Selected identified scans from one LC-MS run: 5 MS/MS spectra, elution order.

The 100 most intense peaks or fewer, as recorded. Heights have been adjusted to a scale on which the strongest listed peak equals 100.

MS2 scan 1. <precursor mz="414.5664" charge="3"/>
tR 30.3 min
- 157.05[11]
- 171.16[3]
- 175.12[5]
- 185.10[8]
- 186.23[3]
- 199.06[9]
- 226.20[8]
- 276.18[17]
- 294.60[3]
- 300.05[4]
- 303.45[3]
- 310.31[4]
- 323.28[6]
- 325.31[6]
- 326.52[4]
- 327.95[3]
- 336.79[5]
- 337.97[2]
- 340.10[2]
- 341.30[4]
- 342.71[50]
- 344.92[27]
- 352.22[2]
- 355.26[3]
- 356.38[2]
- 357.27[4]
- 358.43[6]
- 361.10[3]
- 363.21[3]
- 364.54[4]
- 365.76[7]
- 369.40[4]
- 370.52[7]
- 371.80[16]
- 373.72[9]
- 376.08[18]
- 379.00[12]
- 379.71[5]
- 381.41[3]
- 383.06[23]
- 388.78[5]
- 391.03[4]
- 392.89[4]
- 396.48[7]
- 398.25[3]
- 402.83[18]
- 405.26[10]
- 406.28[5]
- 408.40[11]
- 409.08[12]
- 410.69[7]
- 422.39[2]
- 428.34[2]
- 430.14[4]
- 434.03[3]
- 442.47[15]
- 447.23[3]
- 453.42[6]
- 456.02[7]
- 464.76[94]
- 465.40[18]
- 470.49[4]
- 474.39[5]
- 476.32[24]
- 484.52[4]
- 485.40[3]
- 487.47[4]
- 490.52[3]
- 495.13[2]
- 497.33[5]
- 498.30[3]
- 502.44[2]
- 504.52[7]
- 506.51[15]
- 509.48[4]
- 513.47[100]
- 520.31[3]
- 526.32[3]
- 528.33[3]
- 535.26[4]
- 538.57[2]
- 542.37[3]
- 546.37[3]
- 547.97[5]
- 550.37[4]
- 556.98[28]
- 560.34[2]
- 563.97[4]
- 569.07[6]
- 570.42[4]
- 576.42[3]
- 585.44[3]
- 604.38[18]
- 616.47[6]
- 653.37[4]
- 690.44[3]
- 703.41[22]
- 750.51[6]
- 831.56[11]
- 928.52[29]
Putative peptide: (ac)-SSPPKVKAETR 0.99
Fragment annotation: y(1)+ 175.12, y(2)+ 276.18, y(3)+ 405.26, y(4)+ 476.32, y(5)+ 604.38, y(6)+ 703.41, y(7)+ 831.56, y(8)+ 928.52, y(8)++ 464.76, y(9)++ 513.47, y(9)+++ 342.71, y(10)++ 556.98, y(10)+++ 371.80, y(1)-H2O+ 157.05, b(2)-H2O+ 199.06

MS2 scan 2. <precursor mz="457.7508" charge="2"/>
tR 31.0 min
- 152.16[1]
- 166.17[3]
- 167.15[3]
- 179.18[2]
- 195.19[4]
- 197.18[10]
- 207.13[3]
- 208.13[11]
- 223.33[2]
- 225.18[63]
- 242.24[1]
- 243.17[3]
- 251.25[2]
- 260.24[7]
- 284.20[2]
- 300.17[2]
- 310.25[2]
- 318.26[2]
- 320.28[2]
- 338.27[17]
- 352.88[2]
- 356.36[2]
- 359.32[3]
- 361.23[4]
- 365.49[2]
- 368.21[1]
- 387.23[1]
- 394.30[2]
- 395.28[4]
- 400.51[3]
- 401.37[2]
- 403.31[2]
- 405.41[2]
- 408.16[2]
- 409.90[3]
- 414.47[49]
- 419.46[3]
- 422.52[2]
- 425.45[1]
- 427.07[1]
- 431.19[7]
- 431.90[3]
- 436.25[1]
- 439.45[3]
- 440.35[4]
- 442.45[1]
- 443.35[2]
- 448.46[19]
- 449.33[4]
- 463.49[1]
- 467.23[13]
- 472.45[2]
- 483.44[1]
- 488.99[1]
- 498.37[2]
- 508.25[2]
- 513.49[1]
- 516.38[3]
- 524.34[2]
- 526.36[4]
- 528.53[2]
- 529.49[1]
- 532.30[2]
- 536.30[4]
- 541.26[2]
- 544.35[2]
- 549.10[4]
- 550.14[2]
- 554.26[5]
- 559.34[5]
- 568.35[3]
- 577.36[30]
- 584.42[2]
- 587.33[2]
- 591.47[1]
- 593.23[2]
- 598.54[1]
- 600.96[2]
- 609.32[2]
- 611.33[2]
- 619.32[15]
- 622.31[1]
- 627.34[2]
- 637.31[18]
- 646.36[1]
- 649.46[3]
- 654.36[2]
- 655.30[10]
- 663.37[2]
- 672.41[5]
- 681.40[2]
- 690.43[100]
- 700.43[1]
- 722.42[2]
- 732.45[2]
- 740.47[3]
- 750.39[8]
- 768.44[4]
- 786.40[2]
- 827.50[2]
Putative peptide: SHIESTLK 0.99
Fragment annotation: y(2)+ 260.24, y(3)+ 361.23, y(5)+ 577.36, y(6)+ 690.43, y(7)++ 414.47, b(2)+ 225.18, b(3)+ 338.27, b(4)+ 467.23, b(5)+ 554.26, b(6)+ 655.30, b(7)+ 768.44, y(2)-NH3+ 243.17, y(5)-H2O+ 559.34, y(6)-H2O+ 672.41, b(2)-H2O+ 207.13, b(2)-NH3+ 208.13, b(3)-H2O+ 320.28, b(5)-H2O+ 536.30, b(6)-H2O+ 637.31, b(7)-H2O+ 750.39, a(2)+ 197.18, a(6)+ 627.34, a(7)+ 740.47

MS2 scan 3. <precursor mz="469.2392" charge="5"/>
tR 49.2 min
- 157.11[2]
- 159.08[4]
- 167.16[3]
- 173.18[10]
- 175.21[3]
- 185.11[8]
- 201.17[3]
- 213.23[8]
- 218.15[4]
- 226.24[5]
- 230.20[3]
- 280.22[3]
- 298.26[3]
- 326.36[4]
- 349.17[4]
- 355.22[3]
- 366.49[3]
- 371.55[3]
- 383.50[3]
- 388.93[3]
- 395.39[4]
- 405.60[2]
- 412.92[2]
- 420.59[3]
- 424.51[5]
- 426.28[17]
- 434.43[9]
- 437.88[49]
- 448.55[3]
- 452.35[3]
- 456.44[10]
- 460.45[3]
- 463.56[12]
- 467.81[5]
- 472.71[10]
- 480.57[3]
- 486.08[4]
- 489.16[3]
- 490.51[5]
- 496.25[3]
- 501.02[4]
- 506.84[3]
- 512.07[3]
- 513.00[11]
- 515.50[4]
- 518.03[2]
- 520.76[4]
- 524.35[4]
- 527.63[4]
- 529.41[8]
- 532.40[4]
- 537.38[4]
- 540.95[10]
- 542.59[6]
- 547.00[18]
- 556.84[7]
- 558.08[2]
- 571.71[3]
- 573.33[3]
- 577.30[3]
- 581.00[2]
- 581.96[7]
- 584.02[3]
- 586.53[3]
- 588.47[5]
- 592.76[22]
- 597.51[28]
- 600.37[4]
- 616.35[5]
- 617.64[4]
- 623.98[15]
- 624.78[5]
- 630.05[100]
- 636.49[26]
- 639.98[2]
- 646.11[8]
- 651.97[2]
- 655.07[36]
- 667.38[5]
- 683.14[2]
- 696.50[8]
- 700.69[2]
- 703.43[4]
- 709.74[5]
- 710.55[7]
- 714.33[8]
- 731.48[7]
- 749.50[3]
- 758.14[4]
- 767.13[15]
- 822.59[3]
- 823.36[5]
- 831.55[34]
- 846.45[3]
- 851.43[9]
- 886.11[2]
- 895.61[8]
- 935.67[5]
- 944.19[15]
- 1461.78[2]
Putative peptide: SAPSIPKENFSC(cam)LTRLDHNR 0.99
Fragment annotation: y(1)+ 175.21, y(3)+ 426.28, y(8)++ 513.00, y(9)++ 592.76, y(10)++ 636.49, y(13)++ 831.55, y(14)++ 895.61, y(14)+++ 597.51, y(15)++ 944.19, y(15)+++ 630.05, y(17)+++ 696.50, b(2)+ 159.08, y(7)++ or b(5)+ 456.44, y(12)++ or b(14)++ 767.13

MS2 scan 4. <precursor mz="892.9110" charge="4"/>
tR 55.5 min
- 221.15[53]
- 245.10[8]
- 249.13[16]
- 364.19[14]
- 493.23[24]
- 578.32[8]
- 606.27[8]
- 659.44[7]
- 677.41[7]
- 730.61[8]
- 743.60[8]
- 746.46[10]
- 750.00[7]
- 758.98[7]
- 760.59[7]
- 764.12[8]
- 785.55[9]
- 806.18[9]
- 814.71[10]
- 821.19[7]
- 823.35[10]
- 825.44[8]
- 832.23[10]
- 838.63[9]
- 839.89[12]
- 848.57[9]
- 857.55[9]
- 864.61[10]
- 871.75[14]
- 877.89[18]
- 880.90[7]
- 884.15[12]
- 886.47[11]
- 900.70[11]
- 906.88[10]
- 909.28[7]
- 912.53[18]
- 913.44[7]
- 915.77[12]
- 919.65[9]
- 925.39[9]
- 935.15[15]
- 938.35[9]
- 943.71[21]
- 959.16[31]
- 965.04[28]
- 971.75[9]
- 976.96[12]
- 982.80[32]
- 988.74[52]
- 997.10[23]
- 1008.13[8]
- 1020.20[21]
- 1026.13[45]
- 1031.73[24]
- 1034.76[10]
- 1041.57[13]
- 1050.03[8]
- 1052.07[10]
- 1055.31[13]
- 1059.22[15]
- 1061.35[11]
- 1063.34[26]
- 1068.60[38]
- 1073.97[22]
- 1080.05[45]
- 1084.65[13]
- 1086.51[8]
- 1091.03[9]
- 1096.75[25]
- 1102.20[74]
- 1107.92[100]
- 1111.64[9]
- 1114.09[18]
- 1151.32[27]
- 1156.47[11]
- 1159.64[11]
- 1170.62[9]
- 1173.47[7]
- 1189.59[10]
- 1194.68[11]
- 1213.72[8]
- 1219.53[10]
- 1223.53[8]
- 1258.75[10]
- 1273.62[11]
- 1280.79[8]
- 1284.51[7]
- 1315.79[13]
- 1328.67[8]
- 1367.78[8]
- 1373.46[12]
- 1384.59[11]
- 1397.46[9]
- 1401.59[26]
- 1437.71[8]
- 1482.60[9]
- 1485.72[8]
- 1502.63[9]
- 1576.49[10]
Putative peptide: TFDEIASGFRQGGASQGDNKTPDEFHSLGADSQV 0.99
Fragment annotation: y(11)+ 1189.59, y(13)+ 1401.59, y(14)+ 1502.63, y(18)++ 959.16, y(21)++ 1102.20, y(24)++ 1223.53, y(28)+++ 965.04, y(29)++ 1482.60, y(29)+++ 988.74, y(30)+++ 1026.13, y(32)+++ 1107.92, b(2)+ 249.13, b(3)+ 364.19, b(4)+ 493.23, b(5)+ 606.27, b(6)+ 677.41, b(7)+ 764.12, b(8)+ 821.19, b(14)+ 1437.71, b(21)++ 1084.65, b(25)++ 1328.67, b(26)++ 1397.46, y(13)-NH3+ 1384.59, y(14)-NH3+ 1485.72, b(6)-H2O+ 659.44, a(2)+ 221.15, a(5)+ 578.32

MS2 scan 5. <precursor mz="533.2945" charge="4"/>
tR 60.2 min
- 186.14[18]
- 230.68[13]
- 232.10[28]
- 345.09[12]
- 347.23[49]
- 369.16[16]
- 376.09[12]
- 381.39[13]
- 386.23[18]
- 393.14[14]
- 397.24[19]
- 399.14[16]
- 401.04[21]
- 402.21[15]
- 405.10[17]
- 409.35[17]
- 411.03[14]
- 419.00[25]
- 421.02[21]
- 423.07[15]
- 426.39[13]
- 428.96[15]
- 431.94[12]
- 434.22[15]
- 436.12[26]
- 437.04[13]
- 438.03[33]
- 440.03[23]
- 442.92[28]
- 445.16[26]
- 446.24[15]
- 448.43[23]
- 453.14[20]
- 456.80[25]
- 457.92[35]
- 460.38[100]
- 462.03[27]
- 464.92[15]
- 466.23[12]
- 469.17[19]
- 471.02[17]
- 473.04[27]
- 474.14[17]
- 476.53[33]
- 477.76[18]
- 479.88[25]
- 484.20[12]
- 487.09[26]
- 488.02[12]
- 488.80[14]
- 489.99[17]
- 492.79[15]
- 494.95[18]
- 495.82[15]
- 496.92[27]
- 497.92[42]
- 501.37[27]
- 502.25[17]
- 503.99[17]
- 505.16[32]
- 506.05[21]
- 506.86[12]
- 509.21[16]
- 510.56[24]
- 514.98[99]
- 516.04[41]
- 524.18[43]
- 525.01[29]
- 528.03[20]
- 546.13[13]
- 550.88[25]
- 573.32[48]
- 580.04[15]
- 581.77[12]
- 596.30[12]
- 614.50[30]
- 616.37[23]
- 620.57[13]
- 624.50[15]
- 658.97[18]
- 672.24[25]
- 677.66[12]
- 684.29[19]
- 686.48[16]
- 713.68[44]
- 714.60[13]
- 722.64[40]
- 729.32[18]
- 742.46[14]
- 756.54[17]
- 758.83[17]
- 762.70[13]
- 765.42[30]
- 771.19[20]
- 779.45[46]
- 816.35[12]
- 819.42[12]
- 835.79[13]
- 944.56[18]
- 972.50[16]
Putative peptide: VC(cam)KLIDSGVKEGASLLLDGR 0.99
Fragment annotation: y(3)+ 347.23, y(4)+ 460.38, y(5)+ 573.32, y(6)+ 686.48, y(11)++ 580.04, b(4)+ 501.37, b(5)+ 614.50, b(6)+ 729.32, b(7)+ 816.35, b(9)+ 972.50, b(10)++ 550.88, b(15)++ 779.45, y(2)+ or a(2)+ 232.10

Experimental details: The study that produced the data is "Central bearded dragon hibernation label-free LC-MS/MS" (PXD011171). The sample comes from Pogona vitticeps. The digesting enzyme was trypsin. What were the spectra measured on? Orbitrap Fusion Lumos. Expect fragment mass errors of up to 0.5 m/z.